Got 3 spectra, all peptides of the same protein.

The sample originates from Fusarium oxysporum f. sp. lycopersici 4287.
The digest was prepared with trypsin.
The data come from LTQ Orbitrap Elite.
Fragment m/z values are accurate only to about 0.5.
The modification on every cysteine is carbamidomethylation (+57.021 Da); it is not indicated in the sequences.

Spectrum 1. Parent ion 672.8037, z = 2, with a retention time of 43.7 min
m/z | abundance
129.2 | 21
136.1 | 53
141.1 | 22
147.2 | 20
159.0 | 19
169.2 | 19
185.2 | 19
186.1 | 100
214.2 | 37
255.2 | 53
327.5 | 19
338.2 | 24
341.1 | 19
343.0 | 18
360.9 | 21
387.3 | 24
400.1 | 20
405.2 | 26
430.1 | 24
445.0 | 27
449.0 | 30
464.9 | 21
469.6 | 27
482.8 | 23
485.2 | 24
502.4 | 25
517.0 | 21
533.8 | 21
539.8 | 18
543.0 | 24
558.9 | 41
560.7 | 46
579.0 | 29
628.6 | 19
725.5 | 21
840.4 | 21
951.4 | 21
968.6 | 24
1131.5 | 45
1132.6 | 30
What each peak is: 136.1: immonium Y | 186.1: a2 | 214.2: b2 | 338.2: y2 | 725.5: y6 | 840.4: y7 | 951.4: y8-NH3 | 968.6: y8 | 1131.5: y9 | 1132.6: y9 13C
First choice: NVYQDVCAGYR (very strong, 99%)

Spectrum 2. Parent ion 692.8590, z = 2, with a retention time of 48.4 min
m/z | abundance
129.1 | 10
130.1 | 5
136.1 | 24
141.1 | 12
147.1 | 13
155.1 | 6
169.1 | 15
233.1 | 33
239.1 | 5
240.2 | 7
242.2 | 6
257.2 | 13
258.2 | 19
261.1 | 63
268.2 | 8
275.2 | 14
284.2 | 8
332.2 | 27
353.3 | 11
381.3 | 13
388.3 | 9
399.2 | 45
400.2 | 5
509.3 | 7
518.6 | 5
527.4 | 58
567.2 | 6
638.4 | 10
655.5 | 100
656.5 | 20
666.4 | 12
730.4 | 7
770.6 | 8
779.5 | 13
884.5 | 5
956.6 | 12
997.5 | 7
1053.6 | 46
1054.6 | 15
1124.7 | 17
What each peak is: 129.1: y1-H2O | 147.1: y1 | 233.1: a2 | 257.2: y2-H2O | 258.2: y2-NH3 | 261.1: b2 | 275.2: y2 | 332.2: b3 | 388.3: y3 | 527.4: y10++ | 638.4: y6-NH3 | 655.5: y6 | 656.5: y6 13C | 730.4: b7 | 770.6: y7 | 884.5: b9 | 956.6: y9 | 997.5: b10 | 1053.6: y10 | 1054.6: y10 13C | 1124.7: y11
First choice: YPAPGEDPGLIQK (very strong, 99%)

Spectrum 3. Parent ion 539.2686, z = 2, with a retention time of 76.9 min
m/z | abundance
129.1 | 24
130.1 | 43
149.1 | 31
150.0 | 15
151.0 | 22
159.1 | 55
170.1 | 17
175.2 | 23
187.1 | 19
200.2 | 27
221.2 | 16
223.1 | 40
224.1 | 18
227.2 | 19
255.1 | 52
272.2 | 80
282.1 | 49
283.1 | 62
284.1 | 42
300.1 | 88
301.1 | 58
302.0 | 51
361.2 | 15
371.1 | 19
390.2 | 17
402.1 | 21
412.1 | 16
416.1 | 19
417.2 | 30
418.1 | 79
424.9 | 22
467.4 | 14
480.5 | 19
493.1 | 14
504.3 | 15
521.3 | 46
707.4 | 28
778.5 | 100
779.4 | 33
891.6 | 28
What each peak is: 175.2: y1 | 272.2: a2 | 300.1: b2 | 390.2: y3 | 504.3: y4-NH3 | 521.3: y4 | 707.4: y5 | 778.5: y6 | 779.4: y6 13C | 891.6: y7
First choice: WLAWMTNR (very strong, 99%)

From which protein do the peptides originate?
glucan endo-1,6-beta-glucosidase (FOXG_02921, A0A0J9UID5).

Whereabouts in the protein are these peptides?
WLAWMTNR (210-217), YPAPGEDPGLIQK (246-258), NVYQDVCAGYR (420-430).

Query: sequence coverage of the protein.
They cover 7% of the protein, 32 of its 430 residues.